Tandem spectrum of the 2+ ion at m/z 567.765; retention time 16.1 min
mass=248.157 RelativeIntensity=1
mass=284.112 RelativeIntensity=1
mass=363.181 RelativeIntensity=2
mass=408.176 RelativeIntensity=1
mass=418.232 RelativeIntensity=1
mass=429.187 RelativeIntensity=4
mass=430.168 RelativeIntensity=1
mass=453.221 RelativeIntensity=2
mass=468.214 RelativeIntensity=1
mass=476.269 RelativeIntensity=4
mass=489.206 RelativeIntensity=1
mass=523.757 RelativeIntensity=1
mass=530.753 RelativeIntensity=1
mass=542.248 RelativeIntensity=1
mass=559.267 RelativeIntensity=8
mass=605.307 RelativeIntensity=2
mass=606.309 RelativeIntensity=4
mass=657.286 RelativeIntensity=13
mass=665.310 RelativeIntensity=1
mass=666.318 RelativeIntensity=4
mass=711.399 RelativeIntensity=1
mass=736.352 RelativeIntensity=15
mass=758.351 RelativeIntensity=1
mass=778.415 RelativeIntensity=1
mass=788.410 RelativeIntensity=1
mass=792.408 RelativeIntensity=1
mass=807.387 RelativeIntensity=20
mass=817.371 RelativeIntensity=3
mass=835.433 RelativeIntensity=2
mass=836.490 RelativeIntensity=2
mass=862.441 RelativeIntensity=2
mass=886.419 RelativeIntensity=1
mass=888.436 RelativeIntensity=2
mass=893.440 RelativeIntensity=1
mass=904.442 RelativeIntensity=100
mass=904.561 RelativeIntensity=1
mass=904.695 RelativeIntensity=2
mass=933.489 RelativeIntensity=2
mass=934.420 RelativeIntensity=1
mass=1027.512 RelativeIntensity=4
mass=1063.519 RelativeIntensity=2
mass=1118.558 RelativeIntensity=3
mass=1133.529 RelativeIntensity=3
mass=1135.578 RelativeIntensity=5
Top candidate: TEPAMEIDTK 99%
Modifications: none
Bonds covered: 7 of 9
Protein match: Bromodomain-containing protein (PDIGIT_LOCUS1514, A0A9W4U306)
Taxon: Periconia digitata
Observed mass: 1133.515 Da
Stretches of unproven order: T1-E2, T9-K10
Identified fragments: {"248.16": "y2", "363.18": "y3", "476.27": "y4", "605.31": "y5", "736.35": "y6", "807.39": "y7", "904.44": "y8", "886.42": "y8-18", "657.29": "int PAMEID"}

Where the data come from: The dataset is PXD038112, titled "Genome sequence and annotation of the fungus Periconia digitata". Organism(s): Periconia digitata. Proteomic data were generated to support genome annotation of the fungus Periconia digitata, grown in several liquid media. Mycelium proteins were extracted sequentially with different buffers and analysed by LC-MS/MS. Proteolytic enzyme: trypsin. The measurements were made on timsTOF Pro.